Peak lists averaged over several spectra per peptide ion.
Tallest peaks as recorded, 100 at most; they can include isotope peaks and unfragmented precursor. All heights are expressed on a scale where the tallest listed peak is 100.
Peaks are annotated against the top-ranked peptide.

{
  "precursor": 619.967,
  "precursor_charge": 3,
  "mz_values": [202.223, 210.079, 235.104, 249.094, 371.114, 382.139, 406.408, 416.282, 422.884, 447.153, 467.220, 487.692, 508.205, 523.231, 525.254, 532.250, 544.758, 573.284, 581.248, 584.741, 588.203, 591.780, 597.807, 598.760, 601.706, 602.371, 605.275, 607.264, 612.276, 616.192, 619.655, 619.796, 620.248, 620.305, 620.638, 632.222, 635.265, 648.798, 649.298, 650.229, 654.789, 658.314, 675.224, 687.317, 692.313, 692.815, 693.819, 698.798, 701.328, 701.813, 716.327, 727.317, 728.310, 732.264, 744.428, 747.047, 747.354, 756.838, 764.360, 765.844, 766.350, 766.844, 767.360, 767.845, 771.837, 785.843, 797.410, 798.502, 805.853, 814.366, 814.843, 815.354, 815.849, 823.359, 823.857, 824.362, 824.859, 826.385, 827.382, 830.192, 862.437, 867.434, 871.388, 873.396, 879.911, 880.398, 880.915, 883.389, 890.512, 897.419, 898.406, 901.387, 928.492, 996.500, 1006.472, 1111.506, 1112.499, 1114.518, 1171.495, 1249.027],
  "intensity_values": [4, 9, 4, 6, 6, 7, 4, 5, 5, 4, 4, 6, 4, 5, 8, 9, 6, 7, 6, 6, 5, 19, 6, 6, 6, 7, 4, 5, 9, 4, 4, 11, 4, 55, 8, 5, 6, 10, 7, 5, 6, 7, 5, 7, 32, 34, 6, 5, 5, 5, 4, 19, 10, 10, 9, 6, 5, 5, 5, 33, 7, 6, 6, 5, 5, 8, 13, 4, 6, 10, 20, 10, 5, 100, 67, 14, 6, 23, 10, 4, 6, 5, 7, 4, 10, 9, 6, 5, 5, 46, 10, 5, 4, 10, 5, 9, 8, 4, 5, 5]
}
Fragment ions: {"727.317": "y5", "826.385": "y6 +V", "897.419": "y7 +A", "996.500": "y8 +V", "1111.506": "y9 +D", "591.780": "y10++ +A", "648.798": "y11++ +N", "765.844": "y13++ +FS", "823.359": "y14++ +D", "879.911": "y15++ +I", "747.354": "b7", "692.313": "b13++", "880.398": "y7-NH3", "756.838": "y13-H2O++", "814.366": "y14-H2O++", "814.843": "y14-NH3++", "871.388": "y15-NH3++", "658.314": "b6-H2O", "1114.518": "b11-NH3", "235.104": "internal-FS", "649.298": "y11++ 13C", "692.815": "b13++ 13C", "728.310": "y5 13C", "766.350": "y13++ 13C", "766.844": "y13++ 13C2", "815.354": "y14-NH3++ 13C", "815.849": "y14-NH3++ 13C2", "823.857": "y14++ 13C", "824.362": "y14++ 13C2", "824.859": "y14++ 13C3", "827.382": "y6 13C", "1112.499": "y9 13C"}
Peptide: VIDFSNADVAVDHYHR
ID confidence: 99%
Modified residues: none; Elemental formula: C82H120N24O26; Explained intensity: 56%; Cleavages seen: 11 of 15

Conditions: Species sampled: Zea mays. The method of fragmentation was CID.